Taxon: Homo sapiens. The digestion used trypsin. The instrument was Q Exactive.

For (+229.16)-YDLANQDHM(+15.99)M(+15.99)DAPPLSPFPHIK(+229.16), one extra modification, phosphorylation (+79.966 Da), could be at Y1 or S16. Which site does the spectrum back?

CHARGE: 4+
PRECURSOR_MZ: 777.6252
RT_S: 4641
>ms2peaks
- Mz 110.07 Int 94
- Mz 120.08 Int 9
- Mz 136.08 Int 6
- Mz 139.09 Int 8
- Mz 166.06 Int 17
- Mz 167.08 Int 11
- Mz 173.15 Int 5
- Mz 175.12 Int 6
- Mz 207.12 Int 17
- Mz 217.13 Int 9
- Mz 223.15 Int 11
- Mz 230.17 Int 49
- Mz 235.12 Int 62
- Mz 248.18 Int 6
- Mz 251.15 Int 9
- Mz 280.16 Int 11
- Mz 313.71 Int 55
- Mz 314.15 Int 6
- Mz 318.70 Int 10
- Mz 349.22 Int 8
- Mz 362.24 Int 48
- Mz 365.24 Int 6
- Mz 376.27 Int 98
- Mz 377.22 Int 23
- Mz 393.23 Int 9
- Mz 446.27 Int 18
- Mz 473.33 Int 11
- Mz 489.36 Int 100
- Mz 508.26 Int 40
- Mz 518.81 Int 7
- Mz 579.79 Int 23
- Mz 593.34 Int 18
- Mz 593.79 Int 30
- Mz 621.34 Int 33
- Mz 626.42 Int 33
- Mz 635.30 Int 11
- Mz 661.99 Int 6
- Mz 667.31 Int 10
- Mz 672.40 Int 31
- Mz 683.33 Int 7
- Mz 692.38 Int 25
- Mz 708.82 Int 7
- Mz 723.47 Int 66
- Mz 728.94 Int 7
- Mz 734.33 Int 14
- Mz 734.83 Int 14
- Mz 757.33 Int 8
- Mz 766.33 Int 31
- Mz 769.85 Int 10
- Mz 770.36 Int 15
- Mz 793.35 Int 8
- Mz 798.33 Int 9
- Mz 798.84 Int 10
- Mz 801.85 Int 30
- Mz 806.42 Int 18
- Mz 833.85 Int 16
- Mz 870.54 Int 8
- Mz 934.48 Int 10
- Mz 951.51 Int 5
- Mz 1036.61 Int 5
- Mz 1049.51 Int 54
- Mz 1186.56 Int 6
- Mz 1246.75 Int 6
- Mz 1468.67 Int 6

Ion evidence (b2 at 508.26, b3 at 621.34 and b7 at 1049.51) fits S16, not Y1. So it is S16: (+229.16)-YDLANQDHM(+15.99)M(+15.99)DAPPLS(+79.97)PFPHIK(+229.16).

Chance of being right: 99%
Peak assignments: y1 376.27; y2 489.36; y3 626.42; y3^2 313.71; y4 723.47; y4^2 362.24; y5 870.54; b1 393.23; b2 508.26; b3 621.34; b4 692.38; b5 806.42; b6 934.48; b7 1049.51; b8 1186.56; b8^2 593.79; b9^2 667.31; b11^2 798.33; b12^2 833.85; y7-H3PO4 1036.61; y7-H3PO4^2 518.81; y9-H3PO4 1246.75; y10-H3PO4^2 672.40; a1 365.24; int. PH-CO 207.12; int. HI-CO 223.15; int. PH 235.12; int. HI 251.15; imm H 110.07; imm F 120.08; imm Y 136.08; cleaved tag 230.17; b11^2 isotope 798.84